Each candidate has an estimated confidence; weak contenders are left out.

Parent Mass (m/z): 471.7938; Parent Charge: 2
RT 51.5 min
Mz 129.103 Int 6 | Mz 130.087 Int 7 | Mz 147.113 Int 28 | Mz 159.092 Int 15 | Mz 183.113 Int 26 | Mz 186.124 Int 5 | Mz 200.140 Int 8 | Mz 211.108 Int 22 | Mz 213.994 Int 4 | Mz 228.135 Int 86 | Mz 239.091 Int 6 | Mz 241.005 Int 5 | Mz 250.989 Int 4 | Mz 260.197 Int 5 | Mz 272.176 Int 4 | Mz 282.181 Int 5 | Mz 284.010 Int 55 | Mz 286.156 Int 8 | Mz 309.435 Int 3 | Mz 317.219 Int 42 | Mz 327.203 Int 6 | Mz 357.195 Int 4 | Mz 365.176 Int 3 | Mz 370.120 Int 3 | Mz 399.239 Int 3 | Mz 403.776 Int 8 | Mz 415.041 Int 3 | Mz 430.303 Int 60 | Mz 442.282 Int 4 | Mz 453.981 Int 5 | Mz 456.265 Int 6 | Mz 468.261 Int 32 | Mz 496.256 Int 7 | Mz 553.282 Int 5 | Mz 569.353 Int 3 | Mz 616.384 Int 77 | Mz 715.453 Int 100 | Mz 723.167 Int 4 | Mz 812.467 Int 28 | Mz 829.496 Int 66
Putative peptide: LNVWLGIK [0.99]
Modified residues: none
Matched intensity: 76%
From protein: Phosphatidylinositol 3-kinase regulatory subunit gamma (PIK3R3, Q92569)
Location: 326-333
Protein's organism: Homo sapiens
Precursor neutral mass: 941.573 Da
Fragment assignments:
Mz 129.103 Int 6 y1-18 | Mz 130.087 Int 7 y1-17 | Mz 147.113 Int 28 y1 | Mz 159.092 Int 15 W immonium | Mz 183.113 Int 26 ? | Mz 186.124 Int 5 ? | Mz 200.140 Int 8 a2 | Mz 211.108 Int 22 b2-17 | Mz 213.994 Int 4 ? | Mz 228.135 Int 86 b2 | Mz 239.091 Int 6 ? | Mz 241.005 Int 5 ? | Mz 250.989 Int 4 ? | Mz 260.197 Int 5 y2 | Mz 272.176 Int 4 ? | Mz 282.181 Int 5 ? | Mz 284.010 Int 55 ? | Mz 286.156 Int 8 int. VW | Mz 309.435 Int 3 ? | Mz 317.219 Int 42 y3 | Mz 327.203 Int 6 b3 | Mz 357.195 Int 4 int. WLG | Mz 365.176 Int 3 ? | Mz 370.120 Int 3 ? | Mz 399.239 Int 3 int. VWL | Mz 403.776 Int 8 ? | Mz 415.041 Int 3 ? | Mz 430.303 Int 60 y4 | Mz 442.282 Int 4 ? | Mz 453.981 Int 5 ? | Mz 456.265 Int 6 int. VWLG | Mz 468.261 Int 32 ? | Mz 496.256 Int 7 b4-17 | Mz 553.282 Int 5 ? | Mz 569.353 Int 3 ? | Mz 616.384 Int 77 y5 | Mz 715.453 Int 100 y6 | Mz 723.167 Int 4 ? | Mz 812.467 Int 28 y7-17 | Mz 829.496 Int 66 y7

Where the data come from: Sample species: Homo sapiens. The protease used was trypsin. Tandem mass spectra were obtained by HCD.